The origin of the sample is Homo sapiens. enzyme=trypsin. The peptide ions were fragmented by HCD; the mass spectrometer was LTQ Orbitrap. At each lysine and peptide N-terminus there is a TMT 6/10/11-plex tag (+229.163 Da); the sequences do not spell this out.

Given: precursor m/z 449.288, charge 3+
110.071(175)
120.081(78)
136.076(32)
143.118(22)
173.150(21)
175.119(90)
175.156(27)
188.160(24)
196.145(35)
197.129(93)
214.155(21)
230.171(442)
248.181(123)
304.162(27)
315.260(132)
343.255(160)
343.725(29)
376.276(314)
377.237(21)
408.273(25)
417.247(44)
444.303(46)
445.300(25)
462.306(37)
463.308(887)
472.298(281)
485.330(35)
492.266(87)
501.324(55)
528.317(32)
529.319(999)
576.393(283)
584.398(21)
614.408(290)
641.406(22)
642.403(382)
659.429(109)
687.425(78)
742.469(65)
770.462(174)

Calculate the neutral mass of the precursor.
1344.842 Da, the result of (m/z minus 1.00728) times 3.

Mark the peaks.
[(376.28, "y1"), (463.31, "y2"), (576.39, "y3"), (343.26, "b1"), (472.30, "b2"), (529.32, "b3"), (642.40, "b4"), (770.46, "b5"), (445.30, "y2-H2O"), (687.43, "y4-NH3"), (343.73, "y4-H2O²⁺"), (315.26, "a1"), (444.30, "a2"), (501.32, "a3"), (614.41, "a4"), (742.47, "a5"), (230.17, "intact tag")]

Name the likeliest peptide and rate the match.
IEGLQISK, very high

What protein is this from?
Integrin alpha-4 (ITGA4, P13612), residues 418 to 425.

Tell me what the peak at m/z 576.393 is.
m/z 576.393 is labelled y3, which refers to the last 3 residues (ISK), charge 1+.